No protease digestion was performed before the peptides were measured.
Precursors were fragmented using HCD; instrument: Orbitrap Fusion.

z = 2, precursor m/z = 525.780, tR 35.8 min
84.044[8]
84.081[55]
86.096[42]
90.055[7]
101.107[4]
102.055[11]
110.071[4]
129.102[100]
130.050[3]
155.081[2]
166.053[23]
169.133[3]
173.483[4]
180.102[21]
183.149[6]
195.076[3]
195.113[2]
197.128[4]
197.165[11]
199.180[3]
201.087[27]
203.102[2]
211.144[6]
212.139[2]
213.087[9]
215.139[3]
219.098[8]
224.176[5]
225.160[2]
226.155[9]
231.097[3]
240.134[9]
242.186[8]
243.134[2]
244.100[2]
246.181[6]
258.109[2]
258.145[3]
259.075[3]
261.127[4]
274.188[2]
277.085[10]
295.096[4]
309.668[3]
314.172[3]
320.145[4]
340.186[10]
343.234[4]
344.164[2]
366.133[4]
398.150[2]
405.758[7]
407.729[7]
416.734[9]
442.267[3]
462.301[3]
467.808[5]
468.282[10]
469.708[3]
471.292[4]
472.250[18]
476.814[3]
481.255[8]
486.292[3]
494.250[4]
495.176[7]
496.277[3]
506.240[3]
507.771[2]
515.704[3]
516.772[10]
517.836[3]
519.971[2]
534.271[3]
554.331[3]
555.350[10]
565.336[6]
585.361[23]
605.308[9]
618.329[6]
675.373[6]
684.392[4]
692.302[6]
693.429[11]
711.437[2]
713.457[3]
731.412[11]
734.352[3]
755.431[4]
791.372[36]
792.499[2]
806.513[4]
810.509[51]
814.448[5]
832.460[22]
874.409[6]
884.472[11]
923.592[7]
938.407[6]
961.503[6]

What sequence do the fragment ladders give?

At charge 2+, a precursor m/z of 525.780 gives a neutral mass of 1049.545 Da.

y series, reading in from the C-terminus, initial value water plus a proton (19.018):
y1 90.055: +71.037 = A
y2 219.098: +129.043 = E
y3 320.145: +101.047 = T
From the final y ion to the whole peptide (MH+): 730.41 = an unresolved gap

b ladder (N-terminus first), start = proton (1.007):
b ion 343.234: +342.227 = an unresolved gap
b ion 471.292: +128.058 = Q
b ion 618.329: +147.037 = M(+15.99)
b ion 731.412: +113.083 = L/I
b ion 832.460: +101.048 = T
b ion 961.503: +129.043 = E
Final b -> MH+ less water: 71.04 = A

So far the sequence reads <342.227>QM(ox)LTEA, with masses in place of the unread parts. L is written for L/I.

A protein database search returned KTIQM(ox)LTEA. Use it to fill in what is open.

- KTI: calculated 342.227, observed 342.227
Whole peptide: calculated 1049.543 Da, measured 1049.545.

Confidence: almost certain, 98%
Labelled peaks: 84.044 (E-H2O immonium) | 84.081 (K-NH3 immonium) | 86.096 (L/I immonium) | 90.055 (y1+) | 101.107 (a1+) | 102.055 (E immonium) | 201.087 (y2-H2O+) | 212.139 (b2-H2O+) | 219.098 (y2+) | 309.668 (b5++) | 320.145 (y3+) | 343.234 (b3+) | 407.729 (b7-H2O++) | 416.734 (b7++) | 471.292 (b4+) | 472.250 (b8-H2O++) | 481.255 (b8++) | 516.772 (p-H2O++) | 554.331 (b5-CH4SO+) | 618.329 (b5+) | 731.412 (b6+) | 814.448 (b7-H2O+) | 832.460 (b7+) | 961.503 (b8+)
Probable second peptide in the scan: KIAEIEAEM(ox) (2+), giving 166.053 (y1+) | 242.186 (b2+) | 295.096 (y2+) | 366.133 (y3+) | 442.267 (b4+) | 495.176 (y4+) | 555.350 (b5+) | 684.392 (b6+) | 755.431 (b7+) | 884.472 (b8+)